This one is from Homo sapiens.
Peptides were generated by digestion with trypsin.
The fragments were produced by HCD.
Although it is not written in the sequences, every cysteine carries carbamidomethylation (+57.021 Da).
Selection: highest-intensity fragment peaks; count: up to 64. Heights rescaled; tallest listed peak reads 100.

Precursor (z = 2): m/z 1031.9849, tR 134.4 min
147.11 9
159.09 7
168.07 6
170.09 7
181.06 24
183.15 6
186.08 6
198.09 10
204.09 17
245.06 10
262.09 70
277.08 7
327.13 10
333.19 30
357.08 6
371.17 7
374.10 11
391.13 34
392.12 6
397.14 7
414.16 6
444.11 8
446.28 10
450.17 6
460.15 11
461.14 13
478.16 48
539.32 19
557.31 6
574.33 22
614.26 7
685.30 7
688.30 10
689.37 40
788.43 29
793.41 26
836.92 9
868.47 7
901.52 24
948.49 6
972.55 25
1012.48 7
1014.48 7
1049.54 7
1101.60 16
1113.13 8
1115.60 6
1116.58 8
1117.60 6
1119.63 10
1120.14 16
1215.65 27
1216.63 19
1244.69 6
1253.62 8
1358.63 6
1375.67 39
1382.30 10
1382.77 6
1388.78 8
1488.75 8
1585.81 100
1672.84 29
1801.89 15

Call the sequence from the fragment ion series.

The neutral mass of the precursor (m/z 1031.9849, 2+) is 2061.955 Da.

The y-ion series, read from the C-terminus, with a start of 19.018 (water plus a proton):
y1 147.11: +128.09 = K
y2 333.19: +186.08 = W
y3 446.28: +113.09 = L/I
y4 574.33: +128.05 = Q
y5 689.37: +115.04 = D
y6 788.43: +99.06 = V
y7 901.52: +113.09 = L/I
y8 972.55: +71.03 = A
y9 1101.60: +129.05 = E
y10 1215.65: +114.05 = N
y11 1375.67: +160.02 = C(+57.02)
y12 1488.75: +113.08 = L/I
y13 1585.81: +97.06 = P
y14 1672.84: +87.03 = S
y15 1801.89: +129.05 = E
Interval from the last y ion to the full peptide (MH+): 261.07 = a gap that may be C(+57.02) + T, or M(+15.99) + N (this step gives no order)

b series, read from the N-terminus, beginning at a proton (1.007):
b2 262.09: +261.08 = a gap that may be C(+57.02) + T, or M(+15.99) + N (this step gives no order)
b3 391.13: +129.04 = E
b4 478.16: +87.03 = S
b6 688.30: +210.14 = a gap that may be L/I + P (this step gives no order)

Reading, N- to C-terminus: (261.08 Da)ESPLCNEALVDQLWK (unresolved stretches are given as masses). Read L as L or I.

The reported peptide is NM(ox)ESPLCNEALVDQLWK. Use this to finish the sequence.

261.08 Da is NM(ox), whose residues add up to 261.078.
Whole peptide: calculated 2061.950 Da, measured 2061.955.

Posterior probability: 0.99
Identified fragments: {"y(1)": 147.11, "imm. W": 159.09, "b(2)-CH4SO": 198.09, "b(2)-NH3": 245.06, "b(2)": 262.09, "int. M(ox)E": 277.08, "b(3)-CH4SO": 327.13, "y(2)": 333.19, "int. PLC": 371.17, "b(3)-NH3": 374.10, "b(3)": 391.13, "b(4)-CH4SO": 414.16, "y(3)": 446.28, "a(4)": 450.17, "b(4)-H2O": 460.15, "b(4)-NH3": 461.14, "b(4)": 478.16, "y(4)-NH3": 557.31, "y(4)": 574.33, "int. PLCNE": 614.26, "int. PLCNEA": 685.30, "b(6)": 688.30, "y(5)": 689.37, "y(6)": 788.43, "y(13) 2+": 793.41, "y(14) 2+": 836.92, "y(7)": 901.52, "y(8)": 972.55, "y(9)": 1101.60, "y(10)": 1215.65, "y(11)-NH3": 1358.63, "y(11)": 1375.67, "y(12)": 1488.75, "y(13)": 1585.81, "y(14)": 1672.84, "y(15)": 1801.89}